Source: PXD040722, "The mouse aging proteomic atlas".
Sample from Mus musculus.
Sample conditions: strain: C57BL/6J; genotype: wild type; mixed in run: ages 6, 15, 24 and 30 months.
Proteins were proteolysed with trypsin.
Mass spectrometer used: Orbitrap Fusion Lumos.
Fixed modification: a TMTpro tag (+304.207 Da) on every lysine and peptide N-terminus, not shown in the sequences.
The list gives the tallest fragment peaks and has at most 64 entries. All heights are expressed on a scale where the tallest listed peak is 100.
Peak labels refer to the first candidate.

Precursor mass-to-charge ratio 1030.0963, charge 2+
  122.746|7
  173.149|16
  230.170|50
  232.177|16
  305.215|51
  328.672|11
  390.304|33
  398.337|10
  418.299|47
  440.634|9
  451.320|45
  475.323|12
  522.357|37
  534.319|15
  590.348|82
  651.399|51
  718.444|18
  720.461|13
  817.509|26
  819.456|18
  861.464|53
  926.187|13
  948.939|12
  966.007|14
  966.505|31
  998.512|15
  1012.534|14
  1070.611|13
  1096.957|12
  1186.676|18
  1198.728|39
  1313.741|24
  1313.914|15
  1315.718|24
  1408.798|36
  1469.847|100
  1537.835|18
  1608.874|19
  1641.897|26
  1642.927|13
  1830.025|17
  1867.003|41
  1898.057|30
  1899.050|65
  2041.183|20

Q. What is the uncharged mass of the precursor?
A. The expression (m/z − 1.00728) × 2 evaluates to 2058.178 Da.

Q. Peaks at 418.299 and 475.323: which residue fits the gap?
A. The spacing of 57.024 matches glycine (G), whose residue mass is 57.021.

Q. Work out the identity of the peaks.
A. 451.320 y1 +K, 522.357 y2 +A, 651.399 y3 +E, 1198.728 y5 +KD, 1469.847 y8 +GVD, 1641.897 y10 +GD, 418.299 b1 +L, 475.323 b2 +G, 590.348 b3 +D, 861.464 b6 +GVD, 1408.798 b8 +KD, 1537.835 b9 +E, 1608.874 b10 +A, 390.304 a1, 305.215 tag ion

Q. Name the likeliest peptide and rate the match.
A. LGDGVDKDEAK - confident

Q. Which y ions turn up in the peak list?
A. y1, y2, y3, y5, y8 and y10.